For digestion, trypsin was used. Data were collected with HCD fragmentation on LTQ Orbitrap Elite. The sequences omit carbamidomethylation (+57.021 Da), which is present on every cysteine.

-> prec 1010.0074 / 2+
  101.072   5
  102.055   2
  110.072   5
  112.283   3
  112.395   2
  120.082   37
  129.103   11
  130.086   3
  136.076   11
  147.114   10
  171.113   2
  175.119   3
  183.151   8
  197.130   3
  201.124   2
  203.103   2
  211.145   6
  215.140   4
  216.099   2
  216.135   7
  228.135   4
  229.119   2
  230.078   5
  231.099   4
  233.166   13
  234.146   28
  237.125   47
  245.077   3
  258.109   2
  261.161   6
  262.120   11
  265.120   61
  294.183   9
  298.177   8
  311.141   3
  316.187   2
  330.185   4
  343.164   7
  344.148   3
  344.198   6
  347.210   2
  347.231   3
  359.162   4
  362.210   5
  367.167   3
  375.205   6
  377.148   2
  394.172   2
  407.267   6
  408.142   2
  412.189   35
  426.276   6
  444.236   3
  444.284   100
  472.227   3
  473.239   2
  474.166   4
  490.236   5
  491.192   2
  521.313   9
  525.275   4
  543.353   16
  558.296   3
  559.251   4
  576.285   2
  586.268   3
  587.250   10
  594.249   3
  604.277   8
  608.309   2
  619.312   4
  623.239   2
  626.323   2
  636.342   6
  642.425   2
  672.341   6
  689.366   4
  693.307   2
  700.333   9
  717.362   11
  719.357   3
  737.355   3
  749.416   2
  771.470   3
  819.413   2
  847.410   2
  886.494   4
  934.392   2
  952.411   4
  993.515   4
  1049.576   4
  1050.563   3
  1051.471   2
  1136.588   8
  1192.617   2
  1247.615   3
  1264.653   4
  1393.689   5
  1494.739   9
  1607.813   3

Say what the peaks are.
101.07,immonium Q
102.06,immonium E
120.08,immonium F
129.10,y1-H2O
130.09,y1-NH3
136.08,immonium Y
147.11,y1
183.15,PL-CO internal
197.13,VP internal
201.12,LS internal
203.10,TE-CO internal
211.15,PL internal
215.14,IT internal
216.10,QS internal
216.14,y2-H2O
229.12,EV internal
231.10,TE internal
233.17,FI-CO internal
234.15,y2
237.13,a2
245.08,DE internal
258.11,EQ internal
261.16,FI internal
265.12,b2
298.18,PLS internal
311.14,YF internal
344.15,DEV internal
344.20,FIT-H2O internal
347.23,y3
362.21,FIT internal
408.14,YDE internal
412.19,b3
426.28,y4-H2O
444.28,y4
525.28,b4
543.35,y5
608.31,b5-H2O
626.32,b5
642.43,y6
737.36,b6-H2O
771.47,y7
886.49,y8
1136.59,y10
1247.62,y11-NH3
1264.65,y11
1393.69,y12
1494.74,y13
1607.81,y14

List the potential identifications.
TYFITEQSYDEVVPLSK
Conf.: 99%

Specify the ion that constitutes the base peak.
The peak at m/z 444.284 is y4: the last 4 residues (PLSK), charge 1+.